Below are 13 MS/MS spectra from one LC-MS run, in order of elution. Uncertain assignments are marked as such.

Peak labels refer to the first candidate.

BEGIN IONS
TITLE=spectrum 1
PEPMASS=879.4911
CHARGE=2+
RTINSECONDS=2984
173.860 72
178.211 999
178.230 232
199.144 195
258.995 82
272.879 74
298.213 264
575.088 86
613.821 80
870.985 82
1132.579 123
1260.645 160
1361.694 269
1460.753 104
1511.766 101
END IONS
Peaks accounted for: 1132.579: y10, 1260.645: y12 +GA, 1361.694: y13 +T, 1460.753: y14 +V, 199.144: b2 +VV, 298.213: b3 +V, 870.985: parent-NH3^2+
Candidate: VVVVTGANTGIGK(+114.04)ETAK (fairly confident, 85%)
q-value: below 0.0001; Organism: Homo sapiens; Measured neutral mass: 1756.968 Da; Residues whose order the peaks leave open: G6-A7, N8-K17

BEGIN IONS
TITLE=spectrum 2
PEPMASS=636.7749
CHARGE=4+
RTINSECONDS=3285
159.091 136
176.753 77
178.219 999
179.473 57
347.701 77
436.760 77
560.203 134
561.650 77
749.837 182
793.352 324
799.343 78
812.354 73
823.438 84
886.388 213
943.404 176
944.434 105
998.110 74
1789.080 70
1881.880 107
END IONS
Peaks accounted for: 749.837: y10^2+, 793.352: y11^2+ +S, 886.388: y12^2+ +W, 943.404: y13^2+ +N, 560.203: b5, 159.091: immonium W
Candidate: MDDPTVNWSNERYEEC(+57.02)K(+114.04)EK (leaning, 75%); alternatively MDDPTVNWSNERYEEC(+57.02)KEK(+114.04) (doubtful, 15%)
Organism: Homo sapiens; Measured neutral mass: 2543.070 Da

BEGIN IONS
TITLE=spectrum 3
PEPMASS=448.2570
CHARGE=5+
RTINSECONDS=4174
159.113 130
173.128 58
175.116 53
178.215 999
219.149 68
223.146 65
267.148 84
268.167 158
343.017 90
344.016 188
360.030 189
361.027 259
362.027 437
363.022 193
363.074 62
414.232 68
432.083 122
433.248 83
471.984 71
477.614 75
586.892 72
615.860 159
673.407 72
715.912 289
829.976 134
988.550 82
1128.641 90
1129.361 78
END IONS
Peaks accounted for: 615.860: y9^2+, 715.912: y11^2+ +SI, 477.614: y11^3+, 433.248: b4, 268.167: b3-H2O, 159.113: a2
Candidate: VSVFFGGLSIKK(+114.04)DEEVLKK (doubtful, 25%); alternatively VSVFFGGLSIK(+114.04)KDEEVLKK (doubtful, 25%); alternatively VSVFFGGLSIKKDEEVLK(+114.04)K (doubtful, 10%)
Measured neutral mass: 2236.249 Da

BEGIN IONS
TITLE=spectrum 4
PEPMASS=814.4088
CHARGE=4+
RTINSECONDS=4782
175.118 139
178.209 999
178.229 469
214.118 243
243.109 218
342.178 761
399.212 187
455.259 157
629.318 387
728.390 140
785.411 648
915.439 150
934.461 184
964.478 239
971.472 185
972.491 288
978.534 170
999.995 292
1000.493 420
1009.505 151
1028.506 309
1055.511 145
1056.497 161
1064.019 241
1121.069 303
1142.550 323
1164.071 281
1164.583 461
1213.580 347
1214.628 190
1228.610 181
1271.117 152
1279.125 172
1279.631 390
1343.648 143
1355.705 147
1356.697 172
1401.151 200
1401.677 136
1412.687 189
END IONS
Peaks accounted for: 175.118: y1 +R, 399.212: y3 +SH, 629.318: y5 +MV, 728.390: y6 +V, 785.411: y7 +G, 971.472: y8 +W, 1028.506: y9 +G, 1142.550: y10 +N, 1213.580: y11 +A, 1412.687: y13 +AQ, 964.478: y16^2+ +C(+57.02)K(+114.04)L, 999.995: y17^2+ +A, 1064.019: y18^2+ +Q, 1164.071: y20^2+ +SL, 1228.610: y21^2+ +E, 1279.125: y22^2+ +T, 214.118: b2 +VN, 342.178: b3 +Q, 455.259: b4 +I, 1055.511: y18-NH3^2+, 243.109: NQ internal, 1000.493: y17^2+ isotope, 1164.583: y20^2+ isotope, 1279.631: y22^2+ isotope
Candidate: VNQIGSVTESLQAC(+57.02)K(+114.04)LAQANGWGVMVSHR (confident, 99%)
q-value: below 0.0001; Organism: Homo sapiens; Measured neutral mass: 3253.606 Da; Residues whose order the peaks leave open: V1-N2, G5-V7, S10-L11, C14-L16, A17-Q18, M25-V26, S27-H28

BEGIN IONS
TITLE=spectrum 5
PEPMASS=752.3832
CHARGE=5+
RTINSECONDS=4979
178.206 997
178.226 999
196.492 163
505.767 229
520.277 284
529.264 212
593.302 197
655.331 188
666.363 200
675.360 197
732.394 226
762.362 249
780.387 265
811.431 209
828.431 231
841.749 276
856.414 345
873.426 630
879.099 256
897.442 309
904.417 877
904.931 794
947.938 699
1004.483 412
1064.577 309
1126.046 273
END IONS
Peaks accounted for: 529.264: y4, 904.417: y16^2+, 947.938: y17^2+ +S, 1004.483: y18^2+ +L, 879.099: y23^3+, 655.331: b6, 897.442: b8 +QN
Candidate: LDLQQGQNLLQGLSK(+114.04)LSPSTSGPHSHDYLPQER (tentative, 60%)
Measured neutral mass: 3756.880 Da

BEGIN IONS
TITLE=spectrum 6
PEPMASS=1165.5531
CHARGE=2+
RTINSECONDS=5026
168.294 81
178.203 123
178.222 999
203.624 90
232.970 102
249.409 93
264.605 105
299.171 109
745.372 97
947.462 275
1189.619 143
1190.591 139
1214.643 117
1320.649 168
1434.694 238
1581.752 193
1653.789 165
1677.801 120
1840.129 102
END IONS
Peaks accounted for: 947.462: y9, 1189.619: y10 +K(+114.04), 1320.649: y11 +M, 1434.694: y12 +N, 1581.752: y13 +F, 299.171: b3 +NAL
Candidate: NALESYAFNMK(+114.04)SAVEDEGLK (fairly confident, 90%)
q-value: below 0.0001; Organism: Homo sapiens; Measured neutral mass: 2329.092 Da; Residues whose order the peaks leave open: N1-L3, E4-A7, S12-K20

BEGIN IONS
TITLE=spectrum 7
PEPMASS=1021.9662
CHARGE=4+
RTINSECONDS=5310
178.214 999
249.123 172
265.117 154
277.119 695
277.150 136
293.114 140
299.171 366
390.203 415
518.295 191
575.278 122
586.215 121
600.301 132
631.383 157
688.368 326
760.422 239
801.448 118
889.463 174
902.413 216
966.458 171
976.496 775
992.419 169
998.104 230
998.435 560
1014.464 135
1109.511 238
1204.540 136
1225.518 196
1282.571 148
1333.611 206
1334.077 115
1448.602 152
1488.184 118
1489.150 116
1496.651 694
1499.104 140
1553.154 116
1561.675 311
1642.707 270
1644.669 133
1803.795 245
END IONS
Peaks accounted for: 518.295: y3 +K(+114.04)EK, 631.383: y4 +L, 760.422: y5 +E, 889.463: y6 +E, 976.496: y7 +S, 902.413: y14^2+, 966.458: y15^2+ +K, 1496.651: y23^2+, 998.104: y23^3+, 1642.707: y25^2+ +YE, 277.119: b2 +FE, 390.203: b3 +I, 688.368: b6 +INA, 801.448: b7 +I, 600.301: b5-NH3, 249.123: a2, 265.117: YE-CO internal, 293.114: YE internal, 299.171: INA internal, 998.435: y23^3+ isotope
Candidate: FEIINAIYEPTEEEC(+57.02)EWKPDEEDEISEELK(+114.04)EK (fairly confident, 90%)
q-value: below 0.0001; Organism: Homo sapiens; Measured neutral mass: 4083.836 Da; Residues whose order the peaks leave open: F1-E2, I4-A6, Y8-E9, P10-W17, P19-I25, K30-K32

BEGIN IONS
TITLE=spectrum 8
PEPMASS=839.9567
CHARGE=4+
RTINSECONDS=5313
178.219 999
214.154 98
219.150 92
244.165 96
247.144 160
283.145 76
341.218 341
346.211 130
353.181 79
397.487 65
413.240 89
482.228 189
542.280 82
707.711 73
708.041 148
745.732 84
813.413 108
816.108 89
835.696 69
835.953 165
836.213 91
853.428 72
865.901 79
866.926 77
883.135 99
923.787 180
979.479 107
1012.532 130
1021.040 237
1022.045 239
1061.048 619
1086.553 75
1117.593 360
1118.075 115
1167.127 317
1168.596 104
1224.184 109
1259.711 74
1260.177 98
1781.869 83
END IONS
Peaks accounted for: 244.165: y2 +PK, 341.218: y3 +P, 1012.532: y16^2+, 1061.048: y17^2+ +P, 707.711: y17^3+, 1117.593: y18^2+ +L, 1167.127: y19^2+ +V, 816.108: y20^3+ +I, 353.181: b3-NH3, 482.228: b4-NH3, 214.154: a2, 835.696: parent-NH3^4+, 413.240: LVEA internal, 708.041: y17^3+ isotope, 835.953: parent-NH3^4+ isotope
Candidate: QIQELVEAIVLPMNHK(+114.04)EKFENLGIQPPK (tentative, 45%); alternatively QIQELVEAIVLPMNHKEK(+114.04)FENLGIQPPK (tentative, 40%)
Organism: Homo sapiens; Measured neutral mass: 3355.798 Da

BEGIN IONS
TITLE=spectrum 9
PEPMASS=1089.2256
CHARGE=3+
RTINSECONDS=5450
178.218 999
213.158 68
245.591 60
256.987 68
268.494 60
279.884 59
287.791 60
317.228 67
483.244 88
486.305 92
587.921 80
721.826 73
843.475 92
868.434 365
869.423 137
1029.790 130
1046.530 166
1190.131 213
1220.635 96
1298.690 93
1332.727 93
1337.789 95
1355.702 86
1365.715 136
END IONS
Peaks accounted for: 868.434: y7, 1365.715: y11, 1190.131: y22^2+, 213.158: b2 +VI, 869.423: b8-H2O
Candidate: VIMGEEVEPVGLM(+15.99)TGSGVVGVK(+114.04)VPQFSFSR (tentative, 60%)
Measured neutral mass: 3264.655 Da

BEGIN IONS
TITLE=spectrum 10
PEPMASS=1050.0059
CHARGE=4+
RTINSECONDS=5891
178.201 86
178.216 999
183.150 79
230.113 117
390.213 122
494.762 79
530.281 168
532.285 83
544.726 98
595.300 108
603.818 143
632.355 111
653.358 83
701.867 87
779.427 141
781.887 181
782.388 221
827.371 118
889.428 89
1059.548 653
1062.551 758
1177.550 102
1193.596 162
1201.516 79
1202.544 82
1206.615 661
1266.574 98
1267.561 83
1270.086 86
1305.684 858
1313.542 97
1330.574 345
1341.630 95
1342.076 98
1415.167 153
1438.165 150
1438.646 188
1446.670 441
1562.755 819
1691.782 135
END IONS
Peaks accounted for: 390.213: y3 +GWK, 632.355: y4 +K(+114.04), 779.427: y5 +F, 1062.551: y7 +PW, 1193.596: y8 +M, 1562.755: y12, 781.887: y12^2+, 1691.782: y13 +E, 1446.670: y24^2+, 889.428: b8, 494.762: b9^2+ +V, 1059.548: b10 +A, 530.281: b10^2+, 1206.615: b11 +F, 603.818: b11^2+, 1305.684: b12 +V, 653.358: b12^2+, 701.867: b13^2+ +P, 1438.165: y24-NH3^2+, 595.300: b11-NH3^2+, 782.388: y12^2+ isotope
Candidate: KIGYNPDTVAFVPISGWNGDNM(+15.99)LEPSANMPWFK(+114.04)GWK (fairly confident, 90%)
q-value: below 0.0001; Measured neutral mass: 4195.994 Da; Residues whose order the peaks leave open: K1-T8, I14-L23, P25-N28, P30-W31, G34-K36

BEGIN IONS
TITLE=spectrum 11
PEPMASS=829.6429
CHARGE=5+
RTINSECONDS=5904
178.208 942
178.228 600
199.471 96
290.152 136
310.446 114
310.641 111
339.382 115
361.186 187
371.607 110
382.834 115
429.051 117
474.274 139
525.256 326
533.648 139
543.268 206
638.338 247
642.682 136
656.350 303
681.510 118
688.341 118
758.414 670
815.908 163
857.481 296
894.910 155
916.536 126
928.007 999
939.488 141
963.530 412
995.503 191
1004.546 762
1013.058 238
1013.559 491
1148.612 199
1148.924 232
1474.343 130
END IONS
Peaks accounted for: 916.536: y7, 928.007: y16^2+, 963.530: y17^2+ +A, 642.682: y17^3+, 1013.058: y18^2+ +V, 1148.612: y32^3+, 290.152: b3 +AAF, 361.186: b4 +A, 474.274: b5 +L, 758.414: b9, 1004.546: y18-NH3^2+, 995.503: b21-NH3^2+, 1013.559: y18^2+ isotope
Candidate: AAFALGGLGSGFASNREELSALVAPAFAHTSQVLVDK(+114.04)SLK (tentative, 50%); alternatively AAFALGGLGSGFASNREELSALVAPAFAHTSQVLVDKSLK(+114.04) (doubtful, 10%)
Measured neutral mass: 4143.178 Da

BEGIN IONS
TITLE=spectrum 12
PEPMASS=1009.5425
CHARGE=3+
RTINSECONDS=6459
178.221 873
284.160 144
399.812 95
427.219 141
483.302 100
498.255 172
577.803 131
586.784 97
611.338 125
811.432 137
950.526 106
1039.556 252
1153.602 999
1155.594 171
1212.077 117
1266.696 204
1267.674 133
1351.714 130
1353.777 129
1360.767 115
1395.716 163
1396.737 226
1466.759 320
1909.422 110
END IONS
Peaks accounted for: 1153.602: y8, 1266.696: y9 +L, 1395.716: y10 +E, 1466.759: y11 +A, 950.526: b9, 284.160: b3-H2O, 427.219: PSIE internal, 498.255: PSIEA internal, 611.338: PSIEAI internal
Candidate: ISTYSTIAIPSIEAIAELPLDYK(+114.04)FTR (tentative, 60%)
Measured neutral mass: 3025.606 Da

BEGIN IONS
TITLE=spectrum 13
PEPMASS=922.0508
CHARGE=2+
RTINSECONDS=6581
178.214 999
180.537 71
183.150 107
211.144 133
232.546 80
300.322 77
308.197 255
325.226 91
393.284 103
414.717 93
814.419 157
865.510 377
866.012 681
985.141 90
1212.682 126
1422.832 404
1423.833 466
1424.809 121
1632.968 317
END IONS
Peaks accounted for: 814.419: y7, 1212.682: y11, 1422.832: y13 +PL, 1632.968: y15 +PL, 865.510: y16^2+ +P, 211.144: b2 +LP, 308.197: b3 +P, 183.150: a2, 866.012: y16^2+ isotope, 1423.833: y13 isotope
Candidate: LPPLPLTLALGAFLNHR (fairly confident, 90%)
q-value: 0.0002; Organism: Homo sapiens; Measured neutral mass: 1842.087 Da; Residues whose order the peaks leave open: P5-L6, T7-L10, G11-R17

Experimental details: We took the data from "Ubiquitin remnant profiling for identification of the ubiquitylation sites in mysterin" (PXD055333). Sample from Homo sapiens. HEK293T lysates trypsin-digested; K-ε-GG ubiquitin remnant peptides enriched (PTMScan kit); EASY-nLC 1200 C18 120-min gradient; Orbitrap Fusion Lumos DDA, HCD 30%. Sample conditions: strain: HEK293T; material: cells; genotype: mysterin RING finger mutant (H4014N) overexpression; extract: K-ε-GG ubiquitin remnant peptide enrichment. The proteins underwent trypsin digestion. Acquisition details: instrument Orbitrap Fusion Lumos, fragmentation HCD.